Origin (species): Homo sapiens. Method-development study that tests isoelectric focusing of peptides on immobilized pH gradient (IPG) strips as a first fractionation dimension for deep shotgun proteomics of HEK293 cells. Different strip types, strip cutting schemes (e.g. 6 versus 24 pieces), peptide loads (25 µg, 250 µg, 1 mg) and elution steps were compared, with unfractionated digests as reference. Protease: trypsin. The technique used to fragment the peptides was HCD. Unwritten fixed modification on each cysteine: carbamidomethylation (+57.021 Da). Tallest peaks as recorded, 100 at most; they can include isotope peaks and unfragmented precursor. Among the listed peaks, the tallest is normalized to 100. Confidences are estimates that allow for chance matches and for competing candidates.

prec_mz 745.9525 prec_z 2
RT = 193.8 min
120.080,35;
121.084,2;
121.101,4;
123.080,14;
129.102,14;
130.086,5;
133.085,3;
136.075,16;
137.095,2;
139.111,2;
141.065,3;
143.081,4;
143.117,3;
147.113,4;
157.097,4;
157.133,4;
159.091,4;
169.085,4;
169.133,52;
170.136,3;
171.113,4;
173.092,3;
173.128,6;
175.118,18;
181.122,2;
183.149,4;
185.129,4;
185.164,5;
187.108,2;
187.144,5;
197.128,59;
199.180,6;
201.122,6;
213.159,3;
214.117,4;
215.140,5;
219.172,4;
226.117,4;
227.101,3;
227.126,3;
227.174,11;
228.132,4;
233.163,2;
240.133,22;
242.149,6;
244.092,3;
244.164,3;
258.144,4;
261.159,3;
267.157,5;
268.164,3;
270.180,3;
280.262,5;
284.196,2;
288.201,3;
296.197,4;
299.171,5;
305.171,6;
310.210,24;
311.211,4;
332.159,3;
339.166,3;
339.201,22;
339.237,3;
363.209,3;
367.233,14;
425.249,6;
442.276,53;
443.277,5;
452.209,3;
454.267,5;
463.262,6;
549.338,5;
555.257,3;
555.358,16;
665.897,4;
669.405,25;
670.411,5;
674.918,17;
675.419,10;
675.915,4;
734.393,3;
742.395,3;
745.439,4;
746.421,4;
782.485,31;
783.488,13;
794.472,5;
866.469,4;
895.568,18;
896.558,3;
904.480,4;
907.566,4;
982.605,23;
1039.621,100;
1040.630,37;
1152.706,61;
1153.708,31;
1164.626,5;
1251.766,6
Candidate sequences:
#1 [+43.0058]-VPVLGSLLNLPGIR - 0.99
Modifications: carbamylation on the N-terminus; Elemental formula: C68H119N19O18; Monoisotopic mass: 1489.8980 Da; Precursor error: -5.1 ppm; Backbone bonds with an ion: 12 of 13; From protein: Vesicle transport protein GOT1B (GOLT1B, Q9Y3E0); Position in protein: 112-125; Protein's organism: Homo sapiens; Neutral mass: 1489.890 Da
Ion assignments: y1 = 175.118, y2 = 288.201, y4 = 442.276, y5 = 555.358, y6 = 669.405, y7 = 782.485, y8 = 895.568, y9 = 982.605, y10 = 1039.621, y11 = 1152.706, y12 = 1251.766, y13 2+ = 674.918, b1 = 143.081, b2 = 240.133, b3 = 339.201, y4-NH3 = 425.249, int. LG-CO = 143.117, int. PV-CO = 169.133, int. LG = 171.113, int. SL-CO = 173.128, int. VL-CO = 185.164, int. PV = 197.128, int. LL-CO = 199.180, int. SL = 201.122, int. VL = 213.159, int. LL = 227.174, int. LN = 228.132, int. LGS = 258.144, int. LPG = 268.164, int. VLG = 270.180, int. PVL = 310.210, int. PVLG = 367.233, int. PVLGS = 454.267, int. PV-CO iso1 = 170.136, int. PVL iso1 = 311.211, y4 iso1 = 443.277, y6 iso1 = 670.411, y13 2+ iso1 = 675.419, y13 2+ iso2 = 675.915, y7 iso1 = 783.488, y10 iso1 = 1040.630, y11 iso1 = 1153.708